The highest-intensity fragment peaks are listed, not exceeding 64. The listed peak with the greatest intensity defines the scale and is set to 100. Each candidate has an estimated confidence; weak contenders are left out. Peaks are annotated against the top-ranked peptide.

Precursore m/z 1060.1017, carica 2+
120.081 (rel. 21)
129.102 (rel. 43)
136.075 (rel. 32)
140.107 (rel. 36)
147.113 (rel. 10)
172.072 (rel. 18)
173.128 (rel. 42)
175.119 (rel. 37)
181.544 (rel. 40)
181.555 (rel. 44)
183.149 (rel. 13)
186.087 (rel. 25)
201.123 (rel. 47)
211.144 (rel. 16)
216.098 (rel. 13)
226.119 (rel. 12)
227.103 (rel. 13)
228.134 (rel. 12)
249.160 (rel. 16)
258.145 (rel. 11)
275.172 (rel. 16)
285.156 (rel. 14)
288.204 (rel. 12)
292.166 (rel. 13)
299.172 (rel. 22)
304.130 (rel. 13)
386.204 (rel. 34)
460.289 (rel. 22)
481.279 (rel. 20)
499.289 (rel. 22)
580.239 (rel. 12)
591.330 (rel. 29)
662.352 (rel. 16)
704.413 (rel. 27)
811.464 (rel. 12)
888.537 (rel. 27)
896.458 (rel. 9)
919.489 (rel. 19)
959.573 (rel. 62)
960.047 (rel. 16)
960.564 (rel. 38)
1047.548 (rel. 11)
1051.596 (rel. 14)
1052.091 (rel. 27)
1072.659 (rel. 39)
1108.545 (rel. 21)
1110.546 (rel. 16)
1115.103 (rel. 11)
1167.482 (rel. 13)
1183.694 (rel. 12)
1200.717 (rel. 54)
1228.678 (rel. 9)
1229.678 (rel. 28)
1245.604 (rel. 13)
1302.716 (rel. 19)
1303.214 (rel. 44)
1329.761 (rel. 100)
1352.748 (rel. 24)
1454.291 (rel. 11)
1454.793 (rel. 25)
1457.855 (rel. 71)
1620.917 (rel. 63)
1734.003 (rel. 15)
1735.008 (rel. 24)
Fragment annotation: 175.119 = y1, 288.204 = y2, 460.289 = y4, 591.330 = y5, 704.413 = y6, 888.537 = y7, 959.573 = y8, 1072.659 = y9, 1200.717 = y10, 1329.761 = y11, 1457.855 = y12, 1620.917 = y13, 1734.003 = y14, 960.047 = y16++, 201.123 = b2, 258.145 = b3, 386.204 = b4, 499.289 = b5, 662.352 = b6, 919.489 = b8, 1047.548 = b9, 1183.694 = y10-NH3, 481.279 = b5-H2O, 173.128 = a2, 1051.596 = p-NH3++, 186.087 = internal GQ, 285.156 = internal VGQ, 292.166 = internal YK, 299.172 = internal GQL, 136.075 = immonium Y, 1052.091 = p-NH3++ isotope, 1735.008 = y14 isotope
Ranking:
1. TVGQLYKEQLAK(prop)LMATLR: 90%
PTMs: propionylation on K12
Formula: C95H163N25O27S
Mass error: +0.8 ppm
Intensity explained: 60%
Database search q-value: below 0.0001
Source protein: Myosin-9 (MYH9, P35579)
Location: 645-662
Order taken from the database: T1-V2, A15-T16

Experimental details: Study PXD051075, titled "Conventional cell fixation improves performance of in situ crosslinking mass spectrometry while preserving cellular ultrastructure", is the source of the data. Species in the dataset: Escherichia coli and Homo sapiens. Live, formaldehyde-fixed or fixed+permeabilized A549 cells labeled with 1 mM NHS ester for 30 min, Tris-quenched, formaldehyde reversed by boiling, SP3 cleanup, trypsin digest, C18 ZipTip; nanoLC C18 50 cm, Orbitrap Eclipse DDA stepped HCD. Enzyme used for proteolysis: trypsin. The instrument was Orbitrap Eclipse, and the fragmentation method was HCD.